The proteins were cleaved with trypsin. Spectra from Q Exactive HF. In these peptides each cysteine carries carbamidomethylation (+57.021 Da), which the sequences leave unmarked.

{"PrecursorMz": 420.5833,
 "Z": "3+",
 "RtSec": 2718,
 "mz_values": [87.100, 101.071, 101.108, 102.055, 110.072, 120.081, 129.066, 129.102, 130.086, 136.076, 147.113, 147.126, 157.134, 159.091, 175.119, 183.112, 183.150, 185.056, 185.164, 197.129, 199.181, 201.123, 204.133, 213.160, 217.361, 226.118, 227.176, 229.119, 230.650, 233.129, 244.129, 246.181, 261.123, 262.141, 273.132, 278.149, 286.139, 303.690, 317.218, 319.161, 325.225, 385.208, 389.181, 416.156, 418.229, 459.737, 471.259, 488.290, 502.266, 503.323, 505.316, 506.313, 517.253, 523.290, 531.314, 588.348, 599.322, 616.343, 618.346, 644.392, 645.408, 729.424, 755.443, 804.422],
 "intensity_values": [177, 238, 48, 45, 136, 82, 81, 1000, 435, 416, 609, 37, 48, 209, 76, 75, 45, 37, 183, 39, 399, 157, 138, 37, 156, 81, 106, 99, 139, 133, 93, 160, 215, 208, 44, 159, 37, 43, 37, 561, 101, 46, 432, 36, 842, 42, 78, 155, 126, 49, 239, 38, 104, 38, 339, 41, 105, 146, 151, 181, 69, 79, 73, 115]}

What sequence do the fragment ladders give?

With m/z 420.5833 and charge 3+, the precursor has a neutral mass of 1258.728 Da.

y ions, from the C-terminus, starting at water plus a proton (19.018):
y1 147.113: +128.095 = K
y2 262.141: +115.028 = D
y3 319.161: +57.020 = G
y4 418.229: +99.068 = V
y5 531.314: +113.085 = L/I
y6 644.392: +113.078 = L/I
Step from the last y ion to MH+: 615.34 = residues left unassigned

b-ion series, N-terminus onward, starting at 1.007 (a proton):
b(n) 325.225: +324.218 = residues left unassigned
b(n) 488.290: +163.065 = Y
b(n) 616.343: +128.053 = Q
b(n) 729.424: +113.081 = L/I

From these steps alone: [gap 324.218]YQLLVGDK. L stands for leucine or isoleucine, which have the same mass.

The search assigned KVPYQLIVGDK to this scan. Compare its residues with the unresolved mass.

Gap 324.218 -> KVP (324.216)
Its calculated mass is 1258.729 Da, and the precursor gives 1258.728.

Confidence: 99%
Explained peaks:
101.071 → imm(Q)
101.108 → a1
129.102 → y1-H2O
130.086 → y1-NH3
136.076 → imm(Y)
147.113 → y1
185.164 → internal IV-CO
197.129 → internal VP
199.181 → internal LI-CO
213.160 → internal IV
227.176 → internal LI
233.129 → internal PY-CO
244.129 → y2-H2O
261.123 → internal PY
262.141 → y2
319.161 → y3
325.225 → b3
385.208 → internal IVGD
389.181 → internal PYQ
418.229 → y4
471.259 → b4-NH3
488.290 → b4
502.266 → internal PYQL
531.314 → y5
588.348 → a5
599.322 → b5-NH3
616.343 → b5
644.392 → y6
729.424 → b6
755.443 → y7-NH3